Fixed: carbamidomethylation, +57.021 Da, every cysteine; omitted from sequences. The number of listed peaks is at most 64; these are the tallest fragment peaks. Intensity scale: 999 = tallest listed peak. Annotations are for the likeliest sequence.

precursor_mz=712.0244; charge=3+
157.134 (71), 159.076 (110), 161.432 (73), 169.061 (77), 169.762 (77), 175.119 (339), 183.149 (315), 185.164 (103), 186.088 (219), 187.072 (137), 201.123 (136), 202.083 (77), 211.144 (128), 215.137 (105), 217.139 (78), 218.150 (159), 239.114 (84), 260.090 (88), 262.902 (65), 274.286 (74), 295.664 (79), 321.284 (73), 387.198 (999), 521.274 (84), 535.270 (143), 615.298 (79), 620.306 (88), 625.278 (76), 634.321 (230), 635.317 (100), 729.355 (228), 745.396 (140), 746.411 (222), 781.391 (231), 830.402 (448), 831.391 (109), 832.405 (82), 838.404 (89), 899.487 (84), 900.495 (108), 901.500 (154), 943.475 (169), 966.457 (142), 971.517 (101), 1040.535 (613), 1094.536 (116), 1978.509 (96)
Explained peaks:
y3	387.198
y9	1040.535
y7	830.402
y1	175.119
PL-28 internal	183.149
b7	781.391
b6	634.321
y6	729.355
GQ internal	186.088
y8	943.475
b9	966.457
PL internal	211.144
b10	1094.536
LT internal	215.137
b8	838.404
y14(2+)	832.405
y5	615.298
First choice: KAVGDYFGQQPLTNLDPDR (99%)
Mods: none; Chemical formula: C94H144N26O31; Bonds covered: 12 of 18; Observed mass: 2133.051 Da

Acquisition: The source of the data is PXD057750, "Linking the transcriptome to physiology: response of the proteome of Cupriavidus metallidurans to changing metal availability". organism=Cupriavidus metallidurans CH34. Protease: trypsin. Recorded with HCD fragmentation (instrument: Orbitrap Exploris 480).